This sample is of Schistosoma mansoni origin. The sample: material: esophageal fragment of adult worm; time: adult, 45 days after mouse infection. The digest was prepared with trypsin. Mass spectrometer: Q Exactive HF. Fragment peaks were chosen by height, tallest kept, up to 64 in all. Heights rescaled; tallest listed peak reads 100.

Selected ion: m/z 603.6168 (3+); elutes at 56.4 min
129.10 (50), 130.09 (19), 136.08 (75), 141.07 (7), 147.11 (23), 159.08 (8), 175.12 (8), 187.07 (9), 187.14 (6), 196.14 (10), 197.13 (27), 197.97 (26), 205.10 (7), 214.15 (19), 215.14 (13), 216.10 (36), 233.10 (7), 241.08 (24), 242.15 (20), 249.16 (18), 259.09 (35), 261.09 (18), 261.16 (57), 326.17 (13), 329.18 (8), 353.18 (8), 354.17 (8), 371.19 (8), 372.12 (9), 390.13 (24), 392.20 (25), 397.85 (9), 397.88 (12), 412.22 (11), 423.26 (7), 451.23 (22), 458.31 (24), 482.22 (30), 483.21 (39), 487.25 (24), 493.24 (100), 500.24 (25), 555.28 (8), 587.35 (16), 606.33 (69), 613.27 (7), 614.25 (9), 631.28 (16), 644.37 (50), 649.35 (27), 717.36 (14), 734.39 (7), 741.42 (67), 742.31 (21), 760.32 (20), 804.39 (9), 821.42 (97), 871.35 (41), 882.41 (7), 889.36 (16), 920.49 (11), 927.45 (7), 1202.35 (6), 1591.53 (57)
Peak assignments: 493.24 is y4, 821.42 is y7, 606.33 is y5, 261.16 is y2, 129.10 is y1-H2O, 871.35 is b7-H2O, 483.21 is b4-NH3, 216.10 is int. SQ, 259.09 is int. EE, 482.22 is b4-H2O, 197.13 is int. IT-H2O, 392.20 is y3, 500.24 is b4, 241.08 is int. EE-H2O, 390.13 is int. EEM, 147.11 is y1, 742.31 is b6-H2O, 242.15 is b2, 760.32 is b6, 214.15 is a2, 130.09 is y1-NH3, 261.09 is int. EM, 631.28 is b5, 889.36 is b7, 717.36 is y6-NH3, 215.14 is int. IT, 920.49 is y8, 804.39 is y7-NH3, 372.12 is int. EEM-H2O, 614.25 is b5-NH3, 354.17 is b3-NH3, 371.19 is b3, 329.18 is int. SQI, 353.18 is b3-H2O, 734.39 is y6, 205.10 is int. TM-CO, 613.27 is b5-H2O, 233.10 is int. TM, 187.14 is int. IT-CO
Best hit: QLEEMEEVSQITMNK, probability 99%
Modified residues: none
Formula: C74H125N19O29S2
Monoisotopic mass: 1807.8332 Da
Precursor error: -2.6 ppm
Matched intensity: 65%
Cleavages seen: 13 of 14
Neutral mass: 1807.829 Da
Order taken from the database: Q1-L2